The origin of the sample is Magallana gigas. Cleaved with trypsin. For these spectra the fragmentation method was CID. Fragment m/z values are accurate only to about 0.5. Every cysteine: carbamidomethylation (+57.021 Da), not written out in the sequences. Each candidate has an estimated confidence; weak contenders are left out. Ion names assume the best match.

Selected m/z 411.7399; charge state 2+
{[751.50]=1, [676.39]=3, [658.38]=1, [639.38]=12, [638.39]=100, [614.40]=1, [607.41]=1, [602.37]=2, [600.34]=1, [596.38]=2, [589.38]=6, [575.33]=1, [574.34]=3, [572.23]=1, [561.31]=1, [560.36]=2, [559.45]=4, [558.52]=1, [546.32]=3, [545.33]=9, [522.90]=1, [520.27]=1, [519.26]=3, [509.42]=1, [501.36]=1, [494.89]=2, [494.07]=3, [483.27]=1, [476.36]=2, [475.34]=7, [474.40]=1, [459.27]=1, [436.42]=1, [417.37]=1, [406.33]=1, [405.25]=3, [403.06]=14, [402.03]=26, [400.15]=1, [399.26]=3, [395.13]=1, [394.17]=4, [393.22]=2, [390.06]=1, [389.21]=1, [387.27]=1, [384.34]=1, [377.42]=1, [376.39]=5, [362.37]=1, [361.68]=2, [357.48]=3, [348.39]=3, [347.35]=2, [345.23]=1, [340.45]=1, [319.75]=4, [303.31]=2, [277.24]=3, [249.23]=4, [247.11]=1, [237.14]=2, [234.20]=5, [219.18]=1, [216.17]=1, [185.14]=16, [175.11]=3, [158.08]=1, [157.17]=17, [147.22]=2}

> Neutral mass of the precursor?
Neutral mass: 821.465 Da; formula: (m/z − 1.00728) × 2.

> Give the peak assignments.
234.20 y2 | 347.35 y3 | 475.34 y4 | 638.39 y5 | 319.75 y5^2 | 376.39 y6^2 | 185.14 b2 | 589.38 b5 | 676.39 b6 | 157.17 a2 | 639.38 y5 iso1

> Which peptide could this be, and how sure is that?
1. ALYQLSK (99%)

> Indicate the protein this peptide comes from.
Armadillo repeat-containing protein 4 (CGI_10010784, K1PQZ3), residues 1016 to 1022 (other genes whose proteins hold it: 5).

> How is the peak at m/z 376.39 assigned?
At m/z 376.39: y6^2, corresponding to the last 6 residues (LYQLSK), charge 2+.